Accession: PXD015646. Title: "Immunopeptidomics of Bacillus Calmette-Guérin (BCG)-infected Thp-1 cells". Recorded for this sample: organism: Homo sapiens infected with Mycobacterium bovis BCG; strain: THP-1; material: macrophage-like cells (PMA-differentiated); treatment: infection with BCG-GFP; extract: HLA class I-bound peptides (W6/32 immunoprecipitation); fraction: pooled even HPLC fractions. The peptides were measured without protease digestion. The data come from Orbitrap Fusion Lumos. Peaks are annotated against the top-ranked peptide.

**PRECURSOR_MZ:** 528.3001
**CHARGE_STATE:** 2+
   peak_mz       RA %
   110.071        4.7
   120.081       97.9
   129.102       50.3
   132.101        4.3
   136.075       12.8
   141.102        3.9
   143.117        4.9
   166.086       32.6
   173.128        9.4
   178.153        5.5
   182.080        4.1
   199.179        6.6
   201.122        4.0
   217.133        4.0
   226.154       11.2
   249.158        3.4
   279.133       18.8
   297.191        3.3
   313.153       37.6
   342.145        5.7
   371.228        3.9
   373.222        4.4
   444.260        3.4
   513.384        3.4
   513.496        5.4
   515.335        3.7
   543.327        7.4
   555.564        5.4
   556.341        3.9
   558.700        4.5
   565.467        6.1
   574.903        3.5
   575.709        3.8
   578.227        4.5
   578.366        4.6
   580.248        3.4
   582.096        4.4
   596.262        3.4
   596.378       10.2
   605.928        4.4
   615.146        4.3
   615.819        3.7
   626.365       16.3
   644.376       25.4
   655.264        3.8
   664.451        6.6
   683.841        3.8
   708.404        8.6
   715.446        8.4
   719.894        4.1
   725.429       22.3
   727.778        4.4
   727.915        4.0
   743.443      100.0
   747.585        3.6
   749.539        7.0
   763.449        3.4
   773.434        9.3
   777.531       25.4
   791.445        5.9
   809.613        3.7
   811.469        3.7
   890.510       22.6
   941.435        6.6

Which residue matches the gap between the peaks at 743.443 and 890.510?
A difference of 147.067 is observed; it matches phenylalanine (F), residue mass 147.068.

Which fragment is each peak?
ion	m/z
y1 +F	166.086
y2 +F	313.153
y7	811.469
b3 +FPK	373.222
b4 +A	444.260
b5 +V	543.327
b6 +T	644.376
b7 +V	743.443
b8 +F	890.510
b6-H2O	626.365
b7-H2O	725.429
a2	217.133
a5	515.335
a7	715.446
VT-CO internal	173.128
VT internal	201.122
PK internal	226.154
PKA internal	297.191
AVTV internal	371.228
PKAVTV internal	596.378
immonium F	120.081

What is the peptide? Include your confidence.
FPKAVTVFF 0.99

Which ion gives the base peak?
The identity of the m/z 743.443 peak is b7: the first 7 residues (FPKAVTV), charge 1+.